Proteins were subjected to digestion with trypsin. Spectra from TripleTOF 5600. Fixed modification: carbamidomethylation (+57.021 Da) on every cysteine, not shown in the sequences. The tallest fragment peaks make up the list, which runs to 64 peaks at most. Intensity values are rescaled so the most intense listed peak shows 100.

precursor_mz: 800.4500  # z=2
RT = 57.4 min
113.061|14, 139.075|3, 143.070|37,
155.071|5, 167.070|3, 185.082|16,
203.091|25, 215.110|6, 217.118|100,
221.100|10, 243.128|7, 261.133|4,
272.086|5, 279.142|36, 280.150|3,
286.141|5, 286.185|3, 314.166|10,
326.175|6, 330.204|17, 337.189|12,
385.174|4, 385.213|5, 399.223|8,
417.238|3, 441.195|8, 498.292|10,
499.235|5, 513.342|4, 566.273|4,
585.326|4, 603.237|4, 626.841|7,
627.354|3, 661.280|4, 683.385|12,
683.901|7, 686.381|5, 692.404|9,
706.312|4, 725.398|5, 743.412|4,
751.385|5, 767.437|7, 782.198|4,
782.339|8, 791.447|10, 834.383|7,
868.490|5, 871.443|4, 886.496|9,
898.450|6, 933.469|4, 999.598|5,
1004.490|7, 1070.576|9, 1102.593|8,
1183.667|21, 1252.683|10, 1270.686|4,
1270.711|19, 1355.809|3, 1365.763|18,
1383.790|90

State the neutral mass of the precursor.
1598.885 Da, which is the difference m/z − 1.00728 multiplied by 2.

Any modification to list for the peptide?
Negative.

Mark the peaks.
- y(2), 217.118
- int(DVA), 286.141
- b(3), 314.166
- y(3), 330.204
- b(4), 385.213
- y(4)-H2O, 399.223
- y(4), 417.238
- b(5), 498.292
- b(13)-H2O^2+, 626.841
- b(14)-H2O^2+, 683.385
- b(14)^2+, 692.404
- precursor-H2O^2+, 791.447
- b(9), 871.443
- b(11), 1070.576
- y(11), 1102.593
- b(12), 1183.667
- b(13)-H2O, 1252.683
- b(13), 1270.711
- b(14)-H2O, 1365.763
- b(14), 1383.790

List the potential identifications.
VDVALTGSQKALSLPT (99%)

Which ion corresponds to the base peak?
m/z 217.118 represents y(2), namely the last 2 residues (PT), charge 1+.

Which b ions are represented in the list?
b3, b4, b5, b9, b11, b12, b13 and b14.